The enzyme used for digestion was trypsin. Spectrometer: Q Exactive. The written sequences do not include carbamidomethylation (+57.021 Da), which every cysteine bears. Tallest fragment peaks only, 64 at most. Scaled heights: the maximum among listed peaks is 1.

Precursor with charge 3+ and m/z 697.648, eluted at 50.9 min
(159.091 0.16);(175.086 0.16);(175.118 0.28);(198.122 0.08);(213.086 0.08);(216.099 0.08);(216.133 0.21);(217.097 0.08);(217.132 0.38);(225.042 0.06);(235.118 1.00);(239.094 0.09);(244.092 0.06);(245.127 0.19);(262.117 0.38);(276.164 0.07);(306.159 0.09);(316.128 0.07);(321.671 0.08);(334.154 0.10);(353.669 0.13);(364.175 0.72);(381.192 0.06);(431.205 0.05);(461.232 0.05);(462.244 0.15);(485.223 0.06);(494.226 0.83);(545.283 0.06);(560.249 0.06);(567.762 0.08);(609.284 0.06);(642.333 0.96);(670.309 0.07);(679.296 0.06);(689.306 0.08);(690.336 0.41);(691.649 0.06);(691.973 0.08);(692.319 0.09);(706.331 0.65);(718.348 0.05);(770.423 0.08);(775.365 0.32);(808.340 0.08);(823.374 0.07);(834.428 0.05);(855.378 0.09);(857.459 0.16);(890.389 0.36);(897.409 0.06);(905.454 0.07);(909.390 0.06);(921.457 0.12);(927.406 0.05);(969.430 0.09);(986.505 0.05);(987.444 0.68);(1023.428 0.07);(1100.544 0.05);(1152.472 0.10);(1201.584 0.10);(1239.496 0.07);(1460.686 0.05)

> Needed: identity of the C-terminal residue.
Residue: arginine (R).

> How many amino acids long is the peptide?
Number of residues: 16.

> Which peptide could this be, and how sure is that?
HPFWEETNESKPM(+15.99)WTR - secure, 99%

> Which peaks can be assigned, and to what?
y1 (175.118), y2 (276.164), y3 (462.244), y4 (609.284), y5 (706.331), y5++ (353.669), y6 (834.428), y7 (921.457), y7++ (461.232), y13++ (855.378), b2 (235.118), y4-CH4SO (545.283), y5-CH4SO (642.333), y5-NH3 (689.306), y5-CH4SO++ (321.671), y6-CH4SO (770.423), y7-CH4SO (857.459), y8-CH4SO (986.505), y9-CH4SO (1100.544), y10-CH4SO (1201.584), y13-CH4SO++ (823.374), b3-H2O (364.175), b5-H2O (679.296), b6-H2O (808.340), b7-H2O (909.390), b8-H2O (1023.428), b9-H2O (1152.472), b10-H2O (1239.496), parent-H2O+++ (691.649), parent-NH3+++ (691.973), int. PFW (431.205), int. PFWE (560.249), imm W (159.091)

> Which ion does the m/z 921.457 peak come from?
The peak at m/z 921.457 belongs to y7, i.e. the last 7 residues (SKPMWTR), charge 1+.